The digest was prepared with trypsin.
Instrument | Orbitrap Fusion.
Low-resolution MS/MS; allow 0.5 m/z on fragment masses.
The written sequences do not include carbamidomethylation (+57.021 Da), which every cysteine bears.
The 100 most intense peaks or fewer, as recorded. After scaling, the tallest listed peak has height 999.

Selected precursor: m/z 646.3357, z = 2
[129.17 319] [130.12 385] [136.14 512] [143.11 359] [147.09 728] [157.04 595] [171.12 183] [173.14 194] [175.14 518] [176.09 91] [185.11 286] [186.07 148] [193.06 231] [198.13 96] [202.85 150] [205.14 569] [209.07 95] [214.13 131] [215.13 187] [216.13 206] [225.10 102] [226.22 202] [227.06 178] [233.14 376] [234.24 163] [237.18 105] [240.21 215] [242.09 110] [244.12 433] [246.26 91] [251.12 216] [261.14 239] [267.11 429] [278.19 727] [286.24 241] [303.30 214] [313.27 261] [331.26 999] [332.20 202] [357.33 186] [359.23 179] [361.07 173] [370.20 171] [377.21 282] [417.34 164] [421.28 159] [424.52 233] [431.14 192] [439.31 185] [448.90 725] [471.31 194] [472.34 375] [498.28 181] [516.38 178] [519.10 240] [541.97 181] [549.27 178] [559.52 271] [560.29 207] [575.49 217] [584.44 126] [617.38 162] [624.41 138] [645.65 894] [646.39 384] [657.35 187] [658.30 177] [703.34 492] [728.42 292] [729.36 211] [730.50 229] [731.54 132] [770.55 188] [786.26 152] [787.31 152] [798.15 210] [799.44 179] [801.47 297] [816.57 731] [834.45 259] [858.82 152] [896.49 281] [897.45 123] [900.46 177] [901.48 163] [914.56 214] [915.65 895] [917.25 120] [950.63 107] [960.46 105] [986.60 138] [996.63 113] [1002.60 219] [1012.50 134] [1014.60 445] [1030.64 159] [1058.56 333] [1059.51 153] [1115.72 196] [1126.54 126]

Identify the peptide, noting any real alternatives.
YNVVLQEEAAR, secure, 99%

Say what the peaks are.
y1 at 175.14, y2 at 246.26, y6 at 703.34, y7 at 816.57, y8 at 915.65, y9 at 1014.60, b2 at 278.19, b3 at 377.21, y7-17 at 799.44, y9-18 at 996.63, b2-17 at 261.14, b3-18 at 359.23